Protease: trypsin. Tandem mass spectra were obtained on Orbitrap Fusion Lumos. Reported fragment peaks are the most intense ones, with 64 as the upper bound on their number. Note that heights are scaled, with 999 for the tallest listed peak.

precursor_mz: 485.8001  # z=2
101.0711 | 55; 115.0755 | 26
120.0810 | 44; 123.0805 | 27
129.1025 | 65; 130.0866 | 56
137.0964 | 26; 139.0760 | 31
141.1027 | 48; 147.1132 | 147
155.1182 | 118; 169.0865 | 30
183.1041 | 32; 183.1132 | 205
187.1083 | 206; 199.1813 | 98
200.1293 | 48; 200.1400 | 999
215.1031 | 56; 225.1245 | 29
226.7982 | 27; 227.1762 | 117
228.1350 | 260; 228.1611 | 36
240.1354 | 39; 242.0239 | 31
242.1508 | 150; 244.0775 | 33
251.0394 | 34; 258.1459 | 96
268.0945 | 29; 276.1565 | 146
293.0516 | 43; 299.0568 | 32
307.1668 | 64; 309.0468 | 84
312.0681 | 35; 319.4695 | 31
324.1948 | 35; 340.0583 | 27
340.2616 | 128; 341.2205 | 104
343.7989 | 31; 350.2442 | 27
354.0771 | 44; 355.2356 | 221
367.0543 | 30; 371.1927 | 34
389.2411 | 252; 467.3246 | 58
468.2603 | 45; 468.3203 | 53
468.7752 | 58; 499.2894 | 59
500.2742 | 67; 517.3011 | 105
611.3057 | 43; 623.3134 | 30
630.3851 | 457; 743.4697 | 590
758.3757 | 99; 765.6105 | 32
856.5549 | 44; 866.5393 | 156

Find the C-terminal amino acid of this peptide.
Lysine (K).

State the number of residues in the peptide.
Number of residues: 8.

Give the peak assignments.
{"147.1132": "y1 +K", "276.1565": "y2 +E", "389.2411": "y3 +I", "517.3011": "y4 +Q", "630.3851": "y5 +L", "743.4697": "y6 +L", "856.5549": "y7 +L", "228.1350": "b2 +NL", "341.2205": "b3 +L", "129.1025": "y1-H2O", "130.0866": "y1-NH3", "258.1459": "y2-H2O", "499.2894": "y4-H2O", "500.2742": "y4-NH3", "324.1948": "b3-NH3", "200.1400": "a2", "199.1813": "int LL-CO", "227.1762": "int LL", "242.1508": "int LQ", "340.2616": "int LLL", "355.2356": "int LLQ", "371.1927": "int QIE", "468.3203": "int LLLQ", "101.0711": "Q immonium"}

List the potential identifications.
{"NLLLQIEK": "99%"}

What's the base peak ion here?
m/z 200.1400 is due to a2, that is, the first 2 residues (NL), charge 1+, minus CO.